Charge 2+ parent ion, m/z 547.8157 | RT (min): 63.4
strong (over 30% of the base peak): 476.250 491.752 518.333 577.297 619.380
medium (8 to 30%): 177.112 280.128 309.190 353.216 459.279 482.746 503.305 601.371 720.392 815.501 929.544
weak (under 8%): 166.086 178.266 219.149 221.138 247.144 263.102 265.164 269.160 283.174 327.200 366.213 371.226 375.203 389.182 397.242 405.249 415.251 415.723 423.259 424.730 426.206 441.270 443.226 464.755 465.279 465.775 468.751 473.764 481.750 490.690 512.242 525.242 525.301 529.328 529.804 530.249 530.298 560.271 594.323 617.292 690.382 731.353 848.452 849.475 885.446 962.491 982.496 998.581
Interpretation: KYLLTPVNF
Assignment confidence: firm
Mods: none
Elemental formula: C54H83N11O13
Theoretical neutral mass: 1093.6172 Da
Error: -0.3 ppm
Share of listed intensity explained: 54%
Backbone bonds with an ion: 5 of 8
Protein match: 5' exonuclease Apollo (DCLRE1B, Q9H816)
Protein positions: 503-511
Measured neutral mass: 1093.617 Da
Explained peaks:
m/z 166.086: y1
m/z 280.128: y2
m/z 476.250: y4
m/z 577.297: y5
m/z 690.382: y6
m/z 405.249: b3
m/z 518.333: b4
m/z 619.380: b5
m/z 815.501: b7
m/z 929.544: b8
m/z 465.279: b8 2+
m/z 263.102: y2-NH3
m/z 560.271: y5-NH3
m/z 601.371: b5-H2O

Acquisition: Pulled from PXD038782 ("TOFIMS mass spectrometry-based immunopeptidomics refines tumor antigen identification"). Sample source (organism): Homo sapiens. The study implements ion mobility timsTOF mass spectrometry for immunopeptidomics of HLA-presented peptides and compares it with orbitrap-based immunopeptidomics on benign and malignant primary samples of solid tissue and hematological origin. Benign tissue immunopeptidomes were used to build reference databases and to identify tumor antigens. Sample details: extract: HLA ligand immunoaffinity purification; method: Orbitrap Fusion Lumos DDA. Prep note: protease digestion skipped. The method of fragmentation was CID.